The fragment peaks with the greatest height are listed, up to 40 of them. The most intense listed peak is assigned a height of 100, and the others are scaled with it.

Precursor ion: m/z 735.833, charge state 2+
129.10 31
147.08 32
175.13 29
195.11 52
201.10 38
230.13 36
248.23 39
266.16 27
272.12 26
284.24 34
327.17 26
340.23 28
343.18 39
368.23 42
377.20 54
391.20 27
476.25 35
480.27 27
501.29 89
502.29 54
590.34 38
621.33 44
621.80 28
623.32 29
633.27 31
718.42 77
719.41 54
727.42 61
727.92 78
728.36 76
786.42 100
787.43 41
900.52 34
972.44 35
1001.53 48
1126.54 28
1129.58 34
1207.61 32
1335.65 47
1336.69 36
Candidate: MVHMEQDVPPC[Carbamidomethyl]K
Certainty: 0.90
Other possibilities: none found
Modifications: carbamidomethylation on C11
Theoretical neutral mass: 1469.6465 Da
Intensity explained: 15%
Bond coverage: 4 of 11
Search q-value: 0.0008
From protein: DUF192 domain-containing protein (Nmar_1050, A9A3L4)
Residues: 108-119
Order taken from the database: M1-H3, E5-V8, P9-C11
What each peak is:
129.10: y1-H2O
147.08: y1
340.23: a3
368.23: b3
501.29: y4
972.44: y8

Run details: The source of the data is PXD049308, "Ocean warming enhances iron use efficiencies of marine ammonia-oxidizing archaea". The sample was prepared from Nitrosopumilus maritimus SCM1. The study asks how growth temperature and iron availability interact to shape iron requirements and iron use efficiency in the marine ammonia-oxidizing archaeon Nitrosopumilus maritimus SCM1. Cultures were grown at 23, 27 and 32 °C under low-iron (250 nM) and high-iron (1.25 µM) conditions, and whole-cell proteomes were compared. Sample conditions: strain: SCM1; material: whole cells; medium: trace metal clean medium with 1 mM ammonia. Protein digestion was performed with trypsin. MS used: Orbitrap Fusion. Fragments were measured at unit resolution, so match them within 0.5 m/z.